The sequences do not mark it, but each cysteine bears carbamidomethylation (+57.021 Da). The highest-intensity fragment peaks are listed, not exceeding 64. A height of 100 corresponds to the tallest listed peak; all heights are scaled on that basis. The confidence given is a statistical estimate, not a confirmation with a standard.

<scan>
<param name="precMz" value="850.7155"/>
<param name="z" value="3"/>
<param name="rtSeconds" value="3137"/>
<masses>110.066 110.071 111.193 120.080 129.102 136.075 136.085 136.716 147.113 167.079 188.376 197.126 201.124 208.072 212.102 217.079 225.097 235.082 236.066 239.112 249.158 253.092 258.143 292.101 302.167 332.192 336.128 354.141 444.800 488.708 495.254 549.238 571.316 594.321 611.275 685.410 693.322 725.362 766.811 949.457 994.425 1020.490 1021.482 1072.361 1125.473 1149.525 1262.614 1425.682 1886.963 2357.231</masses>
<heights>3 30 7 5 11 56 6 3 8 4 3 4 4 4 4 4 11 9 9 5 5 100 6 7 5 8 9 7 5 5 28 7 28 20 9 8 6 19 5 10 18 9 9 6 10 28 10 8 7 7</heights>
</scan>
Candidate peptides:
- DHTTGVGYYMYIEASHMVYGQK 99%
PTMs: none | Formula: C114H164N28O35S2 | Calculated monoisotopic mass: 2549.1355 Da | Share of listed intensity explained: 72% | From protein: MAM domain-containing protein 2 (MAMDC2, Q7Z304) | Species: Homo sapiens | Observed mass: 2549.125 Da | Residues whose order the peaks leave open: D1-H2, T4-V6, G7-Y9, S15-H16, G20-Q21
Fragment matches:
147.113,y_1
332.192,y_3
495.254,y_4
594.321,y_5
725.362,y_6
949.457,y_8
1020.490,y_9
1149.525,y_10
1262.614,y_11
1425.682,y_12
253.092,b_2
354.141,b_3
611.275,b_6
994.425,b_9
1125.473,b_10
129.102,y_1-H2O
258.143,y_2-NH3
235.082,b_2-H2O
336.128,b_3-H2O
488.708,b_9-H2O 2+
225.097,a_2
239.112,int. HT
110.071,imm(H)
136.075,imm(Y)

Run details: Sample from Homo sapiens. The fragmentation method was HCD.